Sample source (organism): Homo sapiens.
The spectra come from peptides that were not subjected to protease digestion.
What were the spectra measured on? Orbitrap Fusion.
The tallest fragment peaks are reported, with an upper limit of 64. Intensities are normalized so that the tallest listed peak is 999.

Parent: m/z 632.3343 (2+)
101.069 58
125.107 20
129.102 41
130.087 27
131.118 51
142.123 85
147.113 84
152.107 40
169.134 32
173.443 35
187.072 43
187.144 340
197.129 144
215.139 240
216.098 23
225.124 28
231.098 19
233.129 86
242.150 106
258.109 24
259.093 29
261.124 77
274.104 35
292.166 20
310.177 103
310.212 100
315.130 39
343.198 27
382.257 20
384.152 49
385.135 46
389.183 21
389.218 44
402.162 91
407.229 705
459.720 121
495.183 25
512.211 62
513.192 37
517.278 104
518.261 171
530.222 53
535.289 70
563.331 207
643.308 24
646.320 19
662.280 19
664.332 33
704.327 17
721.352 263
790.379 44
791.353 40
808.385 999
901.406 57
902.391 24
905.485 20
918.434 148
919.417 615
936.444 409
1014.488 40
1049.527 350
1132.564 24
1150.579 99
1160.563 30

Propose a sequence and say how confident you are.
LTIQSGEQPYK, probability 0.99

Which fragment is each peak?
147.113 y1; 310.177 y2; 407.229 y3; 535.289 y4; 664.332 y5; 721.352 y6; 808.385 y7; 936.444 y8; 1049.527 y9; 1150.579 y10; 215.139 b2; 129.102 y1-H2O; 130.087 y1-NH3; 292.166 y2-H2O; 389.218 y3-H2O; 517.278 y4-H2O; 518.261 y4-NH3; 646.320 y5-H2O; 704.327 y6-NH3; 790.379 y7-H2O; 791.353 y7-NH3; 918.434 y8-H2O; 919.417 y8-NH3; 459.720 y8-H2O++; 1132.564 y10-H2O; 197.129 b2-H2O; 310.212 b3-H2O; 187.144 a2; 187.072 int. GE; 216.098 int. QS; 233.129 int. PY-CO; 242.150 int. IQ; 258.109 int. EQ; 261.124 int. PY; 274.104 int. SGE; 315.130 int. GEQ; 343.198 int. TIQ; 389.183 int. QPY; 402.162 int. QSGE

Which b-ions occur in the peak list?
b2.

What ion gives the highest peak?
Peak m/z 808.385 -> y7: the last 7 residues (SGEQPYK), charge 1+.